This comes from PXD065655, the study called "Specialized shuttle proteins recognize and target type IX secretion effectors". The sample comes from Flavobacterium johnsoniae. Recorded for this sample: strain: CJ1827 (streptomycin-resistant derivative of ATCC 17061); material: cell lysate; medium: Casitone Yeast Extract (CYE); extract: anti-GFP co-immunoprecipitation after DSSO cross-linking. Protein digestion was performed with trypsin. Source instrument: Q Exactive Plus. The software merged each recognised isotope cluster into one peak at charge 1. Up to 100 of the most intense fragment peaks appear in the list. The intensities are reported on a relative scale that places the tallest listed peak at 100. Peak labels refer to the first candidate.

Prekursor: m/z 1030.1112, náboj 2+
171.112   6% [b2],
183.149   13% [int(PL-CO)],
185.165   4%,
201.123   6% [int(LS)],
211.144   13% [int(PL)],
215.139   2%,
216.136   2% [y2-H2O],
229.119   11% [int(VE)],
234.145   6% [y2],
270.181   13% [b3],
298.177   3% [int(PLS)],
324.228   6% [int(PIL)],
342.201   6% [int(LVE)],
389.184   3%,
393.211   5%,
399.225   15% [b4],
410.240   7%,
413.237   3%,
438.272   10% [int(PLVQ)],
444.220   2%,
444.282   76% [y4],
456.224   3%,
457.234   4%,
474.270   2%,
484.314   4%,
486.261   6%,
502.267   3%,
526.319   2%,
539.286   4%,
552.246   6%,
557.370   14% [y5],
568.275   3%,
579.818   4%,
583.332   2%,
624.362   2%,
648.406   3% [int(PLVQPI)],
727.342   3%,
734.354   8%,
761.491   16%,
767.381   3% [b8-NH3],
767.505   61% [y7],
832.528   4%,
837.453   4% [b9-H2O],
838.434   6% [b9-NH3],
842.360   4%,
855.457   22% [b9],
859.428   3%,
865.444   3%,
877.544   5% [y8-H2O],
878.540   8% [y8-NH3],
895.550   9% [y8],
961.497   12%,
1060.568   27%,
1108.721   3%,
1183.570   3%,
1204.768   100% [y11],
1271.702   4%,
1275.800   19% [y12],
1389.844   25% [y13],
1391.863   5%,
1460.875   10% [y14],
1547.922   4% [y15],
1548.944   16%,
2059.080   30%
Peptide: GLVELSANAPLVQPILPLSK (prob. 99%)
Calculated mass: 2058.2089 Da; Precursor error: -0.5 ppm; Matched intensity: 69%; Backbone bonds with an ion: 13 of 19; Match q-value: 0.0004; Measured neutral mass: 2058.208 Da